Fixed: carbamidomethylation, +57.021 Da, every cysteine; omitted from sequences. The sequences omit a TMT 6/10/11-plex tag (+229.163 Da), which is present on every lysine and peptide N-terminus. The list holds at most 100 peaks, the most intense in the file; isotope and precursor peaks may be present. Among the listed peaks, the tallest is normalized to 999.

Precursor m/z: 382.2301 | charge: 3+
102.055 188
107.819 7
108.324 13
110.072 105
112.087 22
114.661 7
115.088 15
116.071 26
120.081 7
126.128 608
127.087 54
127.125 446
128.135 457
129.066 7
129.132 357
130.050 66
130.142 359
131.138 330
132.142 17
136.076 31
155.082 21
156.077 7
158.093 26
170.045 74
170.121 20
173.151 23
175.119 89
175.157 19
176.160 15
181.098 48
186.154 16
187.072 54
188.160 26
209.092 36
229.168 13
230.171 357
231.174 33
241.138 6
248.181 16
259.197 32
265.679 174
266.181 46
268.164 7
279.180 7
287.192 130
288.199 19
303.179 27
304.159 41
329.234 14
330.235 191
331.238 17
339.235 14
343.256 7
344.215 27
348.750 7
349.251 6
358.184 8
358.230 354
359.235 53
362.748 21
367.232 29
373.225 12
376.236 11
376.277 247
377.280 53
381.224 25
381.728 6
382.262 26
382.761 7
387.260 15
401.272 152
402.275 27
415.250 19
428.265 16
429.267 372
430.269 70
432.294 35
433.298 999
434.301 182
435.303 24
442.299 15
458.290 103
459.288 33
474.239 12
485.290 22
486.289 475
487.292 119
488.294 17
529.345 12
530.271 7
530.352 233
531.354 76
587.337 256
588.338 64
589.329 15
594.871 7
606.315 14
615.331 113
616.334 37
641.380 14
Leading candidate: GAAGEPGK [0.99]
Molecular formula: C44[13C]8H87N11[15N]2O15; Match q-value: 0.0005; Protein: Collagen alpha-1(I) chain (COL1A1, P02452); Protein's organism: Homo sapiens; Order taken from the database: none
Annotation: imm. E at 102.055, reporter at 126.128, PG-CO internal at 127.087, reporter at 127.125, reporter at 128.135, AG internal at 129.066, reporter at 129.132, reporter at 130.142, reporter at 131.138, reporter iso1 at 132.142, PG internal at 155.082, GE internal at 187.072, cleaved tag at 230.171, cleaved tag iso1 at 231.174, a1 at 259.197, y3^2+ at 265.679, y3^2+ iso1 at 266.181, b1 at 287.192, a2 at 330.235, a2 iso1 at 331.238, b2 at 358.230, b2 iso1 at 359.235, y1 at 376.277, y1 iso1 at 377.280, a3 at 401.272, a3 iso1 at 402.275, b3 at 429.267, b3 iso1 at 430.269, y2 at 433.298, y2 iso1 at 434.301, y2 iso2 at 435.303, b4 at 486.289, b4 iso1 at 487.292, b4 iso2 at 488.294, y3 at 530.352, y3 iso1 at 531.354, a5 at 587.337, a5 iso1 at 588.338, b5 at 615.331, b5 iso1 at 616.334, y4-H2O at 641.380

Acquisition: Organism(s): Homo sapiens. The sample: run type: fraction series; material: synovial tissue; mixed groups: rheumatoid arthritis pools and osteoarthritis pools; extract: high pH reversed-phase peptide fraction. Protease for the digest: trypsin. Measured on Q Exactive (HCD).